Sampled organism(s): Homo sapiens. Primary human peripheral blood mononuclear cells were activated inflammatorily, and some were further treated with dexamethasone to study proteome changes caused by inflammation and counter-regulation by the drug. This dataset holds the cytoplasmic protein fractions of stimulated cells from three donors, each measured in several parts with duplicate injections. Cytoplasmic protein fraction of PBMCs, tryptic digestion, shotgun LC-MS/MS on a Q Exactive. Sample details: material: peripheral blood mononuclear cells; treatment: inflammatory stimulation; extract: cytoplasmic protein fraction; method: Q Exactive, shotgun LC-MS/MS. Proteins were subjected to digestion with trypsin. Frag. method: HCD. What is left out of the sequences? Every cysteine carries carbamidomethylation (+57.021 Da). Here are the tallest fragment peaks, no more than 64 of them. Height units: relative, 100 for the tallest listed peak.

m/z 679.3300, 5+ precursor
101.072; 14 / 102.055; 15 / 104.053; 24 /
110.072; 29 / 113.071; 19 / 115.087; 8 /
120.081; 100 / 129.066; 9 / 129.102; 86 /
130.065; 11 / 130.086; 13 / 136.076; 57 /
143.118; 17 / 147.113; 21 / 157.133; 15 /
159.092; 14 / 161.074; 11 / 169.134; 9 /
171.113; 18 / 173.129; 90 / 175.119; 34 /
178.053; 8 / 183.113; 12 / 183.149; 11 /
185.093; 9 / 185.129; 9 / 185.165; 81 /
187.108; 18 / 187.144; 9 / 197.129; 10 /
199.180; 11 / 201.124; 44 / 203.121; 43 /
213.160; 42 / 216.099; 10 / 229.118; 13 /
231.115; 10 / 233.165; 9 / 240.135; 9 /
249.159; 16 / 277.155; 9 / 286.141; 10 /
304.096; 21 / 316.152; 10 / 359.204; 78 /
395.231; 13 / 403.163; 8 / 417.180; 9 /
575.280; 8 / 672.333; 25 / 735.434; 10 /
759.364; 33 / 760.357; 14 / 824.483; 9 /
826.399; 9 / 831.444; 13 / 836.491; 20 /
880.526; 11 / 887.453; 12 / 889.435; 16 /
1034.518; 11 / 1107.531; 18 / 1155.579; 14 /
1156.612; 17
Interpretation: IVIGMDVAASEFYRDGKYDLDFKSPTDPSR
Assignment confidence: highly likely
Close rivals: none in contention
Modified residues: none; Molecular formula: C151H230N38O49S; Intensity explained: 41%; Backbone bonds with an ion: 7 of 29; Residues whose order the peaks leave open: I1-V2, I3-F22, T26-D27, P28-S29
Interpreted peaks:
y1	175.119
y3	359.204
y5	575.280
y6	672.333
y7	759.364
y8	887.453
b2	213.160
y14-NH3^2+	826.399
a2	185.165
internal-DVA	286.141
internal-GMD	304.096
internal-GMDV	403.163
internal-IGMD	417.180
immonium E	102.055
immonium M	104.053
immonium F	120.081
immonium Y	136.076